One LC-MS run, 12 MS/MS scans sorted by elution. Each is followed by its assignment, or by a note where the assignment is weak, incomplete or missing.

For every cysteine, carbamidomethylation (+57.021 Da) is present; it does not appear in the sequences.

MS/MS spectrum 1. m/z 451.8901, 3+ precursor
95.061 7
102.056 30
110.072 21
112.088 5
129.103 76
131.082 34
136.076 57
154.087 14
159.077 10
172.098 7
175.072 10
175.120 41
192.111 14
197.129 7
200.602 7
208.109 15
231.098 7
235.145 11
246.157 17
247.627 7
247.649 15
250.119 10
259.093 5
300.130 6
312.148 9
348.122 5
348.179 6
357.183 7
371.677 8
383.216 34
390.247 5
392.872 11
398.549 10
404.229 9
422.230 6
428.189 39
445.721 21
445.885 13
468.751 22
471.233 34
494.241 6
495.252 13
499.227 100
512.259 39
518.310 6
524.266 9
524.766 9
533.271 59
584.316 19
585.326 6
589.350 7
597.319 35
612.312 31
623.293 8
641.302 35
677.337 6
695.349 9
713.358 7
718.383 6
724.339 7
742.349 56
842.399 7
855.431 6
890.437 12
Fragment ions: 175.120 y1 | 246.157 y2 | 383.216 y3 | 192.111 y3++ | 512.259 y4 | 641.302 y5 | 742.349 y6 | 371.677 y6++ | 855.431 y7 | 300.130 b2 | 428.189 b3 | 499.227 b4 | 250.119 b4++ | 612.312 b5 | 713.358 b6 | 357.183 b6++ | 842.399 b7 | 247.627 y4-H2O++ | 623.293 y5-H2O | 312.148 y5-H2O++ | 724.339 y6-H2O | 695.349 b6-H2O | 348.179 b6-H2O++ | 471.233 a4 | 584.316 a5 | 445.885 p-H2O+++ | 231.098 int. TE | 259.093 int. EE | 102.056 imm. E | 110.072 imm. H | 112.088 imm. R-NH3
Candidates, best first:
* [Formyl]-RDQALTEEHAR: 80%

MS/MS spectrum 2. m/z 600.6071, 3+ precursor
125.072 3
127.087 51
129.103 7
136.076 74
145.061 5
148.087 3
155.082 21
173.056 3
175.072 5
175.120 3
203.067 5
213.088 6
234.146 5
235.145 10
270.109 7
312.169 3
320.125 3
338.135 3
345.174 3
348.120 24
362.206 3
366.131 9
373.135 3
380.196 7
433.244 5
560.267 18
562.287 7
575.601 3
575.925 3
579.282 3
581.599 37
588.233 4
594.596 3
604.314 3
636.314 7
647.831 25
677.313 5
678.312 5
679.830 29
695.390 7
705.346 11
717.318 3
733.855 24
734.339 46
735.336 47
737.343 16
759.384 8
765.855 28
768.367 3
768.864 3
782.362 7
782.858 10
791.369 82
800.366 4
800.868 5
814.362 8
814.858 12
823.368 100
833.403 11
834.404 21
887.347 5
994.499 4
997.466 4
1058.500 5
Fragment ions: 234.146 y2 | 362.206 y3 | 433.244 y4 | 562.287 y5 | 677.313 y6 | 734.339 y7 | 833.403 y8 | 717.318 b7 | 345.174 y3-NH3 | 129.103 a2 | 136.076 imm. Y
Candidates, best first:
* VGMGQ[Deamidated]KDSYVGDEAQSK: 65%
* VGMGQKDSYVGDEAQSK isolated at M+1: 10%

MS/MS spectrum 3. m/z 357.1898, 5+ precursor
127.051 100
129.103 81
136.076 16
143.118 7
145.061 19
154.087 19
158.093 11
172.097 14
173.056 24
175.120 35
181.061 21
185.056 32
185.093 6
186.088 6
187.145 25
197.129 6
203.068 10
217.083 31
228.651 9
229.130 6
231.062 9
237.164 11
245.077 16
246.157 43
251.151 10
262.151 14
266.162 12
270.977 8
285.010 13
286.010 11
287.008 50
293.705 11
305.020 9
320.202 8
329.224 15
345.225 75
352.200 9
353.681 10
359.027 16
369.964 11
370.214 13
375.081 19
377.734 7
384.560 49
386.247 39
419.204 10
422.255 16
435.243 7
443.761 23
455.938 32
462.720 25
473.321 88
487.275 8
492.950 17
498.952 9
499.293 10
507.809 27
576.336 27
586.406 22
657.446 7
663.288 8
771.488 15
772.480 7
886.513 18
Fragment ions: 175.120 y1 | 246.157 y2 | 345.225 y3 | 473.321 y4 | 237.164 y4++ | 586.406 y5 | 293.705 y5++ | 657.446 y6 | 329.224 y6++ | 771.488 y7 | 386.247 y7++ | 886.513 y8 | 443.761 y8++ | 507.809 y9++ | 576.336 y10++ | 384.560 y10+++ | 422.255 y11+++ | 455.938 y12+++ | 498.952 y13+++ | 173.056 b2 | 158.093 y1-NH3 | 229.130 y2-NH3 | 228.651 y4-NH3++ | 377.734 y7-NH3++ | 435.243 y8-NH3++ | 499.293 y9-NH3++ | 145.061 a2 | 186.088 int. NA | 203.068 int. DD-CO | 217.083 int. DE-CO | 231.062 int. DD | 245.077 int. DE | 251.151 int. LH | 266.162 int. HK | 352.200 int. TLH
Candidates, best first:
* GDDETLHKN[Deamidated]NALKVAR: 95%
Precursor error: +3.3 ppm
Intensity explained: 56%
Source protein: Myosin-10 (Myh10, Q61879)

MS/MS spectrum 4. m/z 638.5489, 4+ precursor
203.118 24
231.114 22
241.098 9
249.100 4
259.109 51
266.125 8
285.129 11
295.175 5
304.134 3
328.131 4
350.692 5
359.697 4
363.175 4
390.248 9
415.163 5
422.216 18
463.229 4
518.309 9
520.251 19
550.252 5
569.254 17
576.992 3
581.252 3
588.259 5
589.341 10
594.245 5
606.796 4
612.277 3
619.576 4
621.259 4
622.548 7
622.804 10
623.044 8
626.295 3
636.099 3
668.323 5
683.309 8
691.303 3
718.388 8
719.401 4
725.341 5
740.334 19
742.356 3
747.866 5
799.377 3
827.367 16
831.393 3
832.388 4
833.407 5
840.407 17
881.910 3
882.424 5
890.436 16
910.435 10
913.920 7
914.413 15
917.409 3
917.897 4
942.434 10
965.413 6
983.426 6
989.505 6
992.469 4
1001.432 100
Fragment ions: 390.248 y3 | 518.309 y4 | 589.341 y5 | 295.175 y5++ | 718.388 y6 | 359.697 y6++ | 833.407 y7 | 890.436 y8 | 989.505 y9 | 913.920 y16++ | 942.434 y17++ | 266.125 b2 | 422.216 b4 | 569.254 b5 | 285.129 b5++ | 668.323 b6 | 725.341 b7 | 363.175 b7++ | 917.409 b17++ | 350.692 y6-H2O++ | 683.309 y12-NH3++ | 249.100 b2-NH3 | 691.303 b13-H2O++ | 622.548 p-CH4SO++++ | 304.134 int. GVM[Oxidation] | 622.804 p-CH4SO++++ M+1
Candidates, best first:
* HQGVM[Oxidation]VGMGQKDS[Formyl]YVGDEAQSKR: 50%
* HQGVM[Oxidation]VGMGQK[Formyl]DSYVGDEAQSKR: 35%

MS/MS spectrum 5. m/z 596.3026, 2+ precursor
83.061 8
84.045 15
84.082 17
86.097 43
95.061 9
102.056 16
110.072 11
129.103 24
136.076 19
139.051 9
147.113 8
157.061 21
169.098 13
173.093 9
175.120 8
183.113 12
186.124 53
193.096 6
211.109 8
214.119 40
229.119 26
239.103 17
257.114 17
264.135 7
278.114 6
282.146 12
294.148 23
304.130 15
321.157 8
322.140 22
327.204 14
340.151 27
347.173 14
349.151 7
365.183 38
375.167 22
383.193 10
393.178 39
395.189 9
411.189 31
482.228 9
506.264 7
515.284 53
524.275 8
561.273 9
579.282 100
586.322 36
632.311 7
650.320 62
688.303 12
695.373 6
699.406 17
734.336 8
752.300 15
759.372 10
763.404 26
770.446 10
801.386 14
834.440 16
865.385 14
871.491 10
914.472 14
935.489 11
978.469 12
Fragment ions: 147.113 y1 | 294.148 y2 | 482.228 y4 | 579.282 y5 | 650.320 y6 | 763.404 y7 | 834.440 y8 | 935.489 y9 | 257.114 b2 | 129.103 y1-H2O | 515.284 y5-CH4SO | 561.273 y5-H2O | 586.322 y6-CH4SO | 632.311 y6-H2O | 699.406 y7-CH4SO | 770.446 y8-CH4SO | 871.491 y9-CH4SO | 239.103 b2-H2O | 340.151 b3-H2O | 411.189 b4-H2O | 524.275 b5-H2O | 229.119 a2 | 84.045 imm. E-H2O | 84.082 imm. K-NH3 | 86.097 imm. L/I | 102.056 imm. E
Candidates, best first:
* [Formyl]-EVTALAPSTM[Oxidation]K: 55%

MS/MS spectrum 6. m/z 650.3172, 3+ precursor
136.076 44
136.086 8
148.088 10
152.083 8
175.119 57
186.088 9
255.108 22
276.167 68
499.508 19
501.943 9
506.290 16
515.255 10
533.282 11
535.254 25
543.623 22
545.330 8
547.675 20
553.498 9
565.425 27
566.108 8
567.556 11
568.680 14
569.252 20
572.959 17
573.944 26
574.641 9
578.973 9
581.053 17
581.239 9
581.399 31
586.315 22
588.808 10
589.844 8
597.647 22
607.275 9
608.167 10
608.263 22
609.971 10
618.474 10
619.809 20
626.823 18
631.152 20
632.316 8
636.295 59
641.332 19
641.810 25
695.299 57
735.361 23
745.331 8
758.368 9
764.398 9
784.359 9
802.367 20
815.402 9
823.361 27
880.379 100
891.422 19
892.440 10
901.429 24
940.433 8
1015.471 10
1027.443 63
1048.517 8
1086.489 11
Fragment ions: 175.119 y1 | 276.167 y2 | 535.254 y5 | 636.295 y6 | 735.361 y7 | 1048.517 y11 | 745.331 b7 | 802.367 b8 | 901.429 b9 | 1015.471 b11 | 1086.489 b12 | 784.359 b8-H2O | 940.433 b10-H2O | 186.088 int. GGA
Candidates, best first:
* KEDGSEVGVGGAQVTGSN[Deamidated]TR: 98%
Precursor error: +8.4 ppm
Intensity explained: 26%

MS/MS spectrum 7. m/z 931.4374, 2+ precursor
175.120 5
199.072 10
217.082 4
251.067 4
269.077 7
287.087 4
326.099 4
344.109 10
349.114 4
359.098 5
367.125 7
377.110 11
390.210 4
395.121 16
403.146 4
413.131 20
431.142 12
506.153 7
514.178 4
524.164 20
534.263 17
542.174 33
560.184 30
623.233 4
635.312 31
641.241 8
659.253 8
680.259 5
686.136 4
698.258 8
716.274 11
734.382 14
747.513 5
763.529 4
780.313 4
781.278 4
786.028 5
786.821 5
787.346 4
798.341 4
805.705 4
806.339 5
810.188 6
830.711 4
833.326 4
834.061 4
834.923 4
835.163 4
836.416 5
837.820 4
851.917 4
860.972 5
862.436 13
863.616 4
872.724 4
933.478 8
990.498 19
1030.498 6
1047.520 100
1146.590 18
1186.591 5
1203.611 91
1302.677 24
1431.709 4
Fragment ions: 175.120 y1 | 390.210 y3 | 534.263 y5 | 635.312 y6 | 734.382 y7 | 862.436 y8 | 933.478 y9 | 990.498 y10 | 1047.520 y11 | 1146.590 y12 | 1203.611 y13 | 1302.677 y14 | 1431.709 y15 | 287.087 b2 | 344.109 b3 | 431.142 b4 | 560.184 b5 | 659.253 b6 | 716.274 b7 | 1030.498 y11-NH3 | 1186.591 y13-NH3 | 269.077 b2-H2O | 326.099 b3-H2O | 413.131 b4-H2O | 542.174 b5-H2O | 641.241 b6-H2O | 698.258 b7-H2O | 403.146 a4 | 199.072 int. SE-H2O | 217.082 int. SE
Candidates, best first:
* [Acetyl]-EDGSEVGVGGAQVTGSNTR: 80%

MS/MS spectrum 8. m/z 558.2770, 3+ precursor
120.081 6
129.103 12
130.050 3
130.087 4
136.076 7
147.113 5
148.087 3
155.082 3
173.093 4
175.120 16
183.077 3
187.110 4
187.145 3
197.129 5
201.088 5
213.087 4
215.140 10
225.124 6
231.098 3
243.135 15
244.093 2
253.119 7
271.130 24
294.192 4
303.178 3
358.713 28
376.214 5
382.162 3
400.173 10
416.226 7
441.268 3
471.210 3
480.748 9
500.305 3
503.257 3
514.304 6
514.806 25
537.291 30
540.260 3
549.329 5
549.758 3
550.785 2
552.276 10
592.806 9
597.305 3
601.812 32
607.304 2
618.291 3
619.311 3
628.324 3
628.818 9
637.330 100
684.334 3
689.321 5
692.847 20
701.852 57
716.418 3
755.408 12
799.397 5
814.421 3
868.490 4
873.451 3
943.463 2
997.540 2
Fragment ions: 175.120 y1 | 303.178 y2 | 294.192 y4++ | 716.418 y5 | 358.713 y5++ | 416.226 y6++ | 480.748 y7++ | 537.291 y8++ | 601.812 y9++ | 637.330 y10++ | 701.852 y11++ | 271.130 b2 | 400.173 b3 | 471.210 b4 | 814.421 y6-NH3 | 943.463 y7-NH3 | 592.806 y9-H2O++ | 628.324 y10-H2O++ | 628.818 y10-NH3++ | 692.847 y11-H2O++ | 253.119 b2-H2O | 382.162 b3-H2O | 130.050 a1 | 243.135 a2 | 552.276 p-H2O+++ | 173.093 int. EA-CO | 183.077 int. EA-H2O | 201.088 int. EA
Candidates, best first:
* [Formyl]-ELEAELEDERKQR: 85%
Precursor error: +1.7 ppm
Intensity explained: 70%

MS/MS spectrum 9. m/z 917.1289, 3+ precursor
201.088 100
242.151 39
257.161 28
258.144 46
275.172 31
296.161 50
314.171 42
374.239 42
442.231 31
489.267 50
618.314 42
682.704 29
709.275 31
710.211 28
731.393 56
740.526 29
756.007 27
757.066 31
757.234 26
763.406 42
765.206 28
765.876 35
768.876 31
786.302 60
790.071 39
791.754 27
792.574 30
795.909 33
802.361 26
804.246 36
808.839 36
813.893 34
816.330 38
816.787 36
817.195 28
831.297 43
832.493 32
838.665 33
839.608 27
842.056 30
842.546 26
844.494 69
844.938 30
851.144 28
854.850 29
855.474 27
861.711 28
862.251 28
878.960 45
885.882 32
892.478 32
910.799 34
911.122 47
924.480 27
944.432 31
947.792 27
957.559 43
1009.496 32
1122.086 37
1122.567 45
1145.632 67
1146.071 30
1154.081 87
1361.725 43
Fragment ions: 275.172 y2 | 374.239 y3 | 489.267 y4 | 618.314 y5 | 731.393 y6 | 844.494 y7 | 957.559 y8 | 1145.632 y10 | 1361.725 y12 | 1154.081 y20++ | 201.088 b2 | 314.171 b3 | 442.231 b4 | 802.361 b14++ | 1009.496 b18++ | 257.161 y2-H2O | 258.144 y2-NH3 | 296.161 b3-H2O | 944.432 b17-NH3++ | 910.799 p-H2O+++ | 911.122 p-NH3+++ | 242.151 int. IQ
Candidates, best first:
* EAIQPKDDKNTM[Oxidation]TDSTILLEDVQK isolated at M+1: 85%
* EAIQP[Oxidation]KDDKNTMTDSTILLEDVQK isolated at M+1: 15%
Intensity explained: 43%

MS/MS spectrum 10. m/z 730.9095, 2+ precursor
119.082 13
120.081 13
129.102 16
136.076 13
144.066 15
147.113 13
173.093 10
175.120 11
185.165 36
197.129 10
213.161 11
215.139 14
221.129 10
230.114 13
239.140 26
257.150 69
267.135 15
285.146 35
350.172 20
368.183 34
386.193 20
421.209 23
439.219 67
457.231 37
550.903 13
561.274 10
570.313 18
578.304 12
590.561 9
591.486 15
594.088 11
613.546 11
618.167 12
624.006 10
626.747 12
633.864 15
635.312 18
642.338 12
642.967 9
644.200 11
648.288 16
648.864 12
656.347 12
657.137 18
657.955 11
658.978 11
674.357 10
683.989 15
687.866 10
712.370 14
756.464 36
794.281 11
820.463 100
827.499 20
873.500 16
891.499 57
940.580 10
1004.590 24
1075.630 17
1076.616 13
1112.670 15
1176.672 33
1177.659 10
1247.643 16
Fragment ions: 147.113 y1 | 820.463 y7 | 891.499 y8 | 1004.590 y9 | 1075.630 y10 | 1176.672 y11 | 285.146 b2 | 386.193 b3 | 457.231 b4 | 570.313 b5 | 129.102 y1-H2O | 756.464 y7-CH4SO | 827.499 y8-CH4SO | 940.580 y9-CH4SO | 1112.670 y11-CH4SO | 267.135 b2-H2O | 368.183 b3-H2O | 439.219 b4-H2O | 144.066 a1 | 257.150 a2 | 173.093 int. TA | 197.129 int. IT-H2O | 215.139 int. IT | 561.274 int. PSTM[Oxidation]K | 674.357 int. PSTM[Oxidation]KI
Candidates, best first:
* [Acetyl]-EITALAPSTM[Oxidation]KIK: 75%
* [Acetyl]-EITALAP[Oxidation]STMKIK: 5%

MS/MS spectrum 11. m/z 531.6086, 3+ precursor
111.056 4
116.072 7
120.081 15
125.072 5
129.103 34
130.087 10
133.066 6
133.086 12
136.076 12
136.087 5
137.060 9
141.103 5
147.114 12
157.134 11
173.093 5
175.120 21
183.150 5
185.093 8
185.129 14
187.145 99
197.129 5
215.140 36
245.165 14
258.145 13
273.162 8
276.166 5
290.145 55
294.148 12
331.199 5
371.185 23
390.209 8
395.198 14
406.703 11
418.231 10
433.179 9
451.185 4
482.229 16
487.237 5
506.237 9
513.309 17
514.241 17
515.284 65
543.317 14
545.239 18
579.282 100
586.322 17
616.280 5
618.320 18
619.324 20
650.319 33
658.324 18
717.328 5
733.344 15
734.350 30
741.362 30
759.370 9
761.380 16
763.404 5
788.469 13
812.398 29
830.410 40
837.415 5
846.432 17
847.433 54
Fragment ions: 147.114 y1 | 294.148 y2 | 395.198 y3 | 482.229 y4 | 579.282 y5 | 290.145 y5++ | 650.319 y6 | 763.404 y7 | 545.239 b4 | 658.324 b5 | 759.370 b6 | 830.410 b7 | 129.103 y1-H2O | 130.087 y1-NH3 | 331.199 y3-CH4SO | 418.231 y4-CH4SO | 515.284 y5-CH4SO | 258.145 y5-CH4SO++ | 586.322 y6-CH4SO | 741.362 b6-H2O | 371.185 b6-H2O++ | 812.398 b7-H2O | 406.703 b7-H2O++ | 433.179 int. PSTM[Oxidation]
Candidates, best first:
* [Formyl]-MQKEITALAPSTM[Oxidation]K: 85%
Precursor error: +5.6 ppm
Intensity explained: 50%

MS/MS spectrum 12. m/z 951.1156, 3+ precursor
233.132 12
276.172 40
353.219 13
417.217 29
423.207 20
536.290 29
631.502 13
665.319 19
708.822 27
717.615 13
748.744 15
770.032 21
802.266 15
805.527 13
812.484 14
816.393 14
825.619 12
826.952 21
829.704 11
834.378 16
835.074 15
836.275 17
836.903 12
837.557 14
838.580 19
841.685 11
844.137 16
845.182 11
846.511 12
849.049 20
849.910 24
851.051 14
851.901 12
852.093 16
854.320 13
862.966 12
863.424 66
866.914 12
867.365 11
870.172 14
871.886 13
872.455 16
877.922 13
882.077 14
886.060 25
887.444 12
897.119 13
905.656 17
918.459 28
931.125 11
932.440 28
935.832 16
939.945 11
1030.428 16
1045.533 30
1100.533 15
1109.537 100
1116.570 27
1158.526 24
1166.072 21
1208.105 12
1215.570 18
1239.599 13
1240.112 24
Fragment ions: 665.319 y7 | 863.424 y9 | 1030.428 y10 | 1158.526 y21++ | 276.172 b2 | 423.207 b3 | 536.290 b4 | 932.440 y10-H3PO4 | 1045.533 y11-H3PO4 | 1116.570 y12-H3PO4 | 939.945 y18-H3PO4++ | 1109.537 y21-H3PO4++ | 1166.072 y22-H3PO4++ | 1239.599 y23-H3PO4++ | 918.459 p-H3PO4+++
Candidates, best first:
* FKM[Oxidation]LPELFQDDEKAIS[Phospho]PTSATSSGR: 90%
Precursor error: +3.6 ppm
Intensity explained: 39%

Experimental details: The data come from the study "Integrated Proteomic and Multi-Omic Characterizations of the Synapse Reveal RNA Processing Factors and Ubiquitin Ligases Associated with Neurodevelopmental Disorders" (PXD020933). The study's record names Homo sapiens and Mus musculus. Sample details: material: cortex; genotype: wild type; treatment: immunoprecipitation with anti-CUL3; time: adult; extract: immunoprecipitate. The proteins were cleaved with trypsin. Mass spectrometer Q Exactive, fragmentation HCD.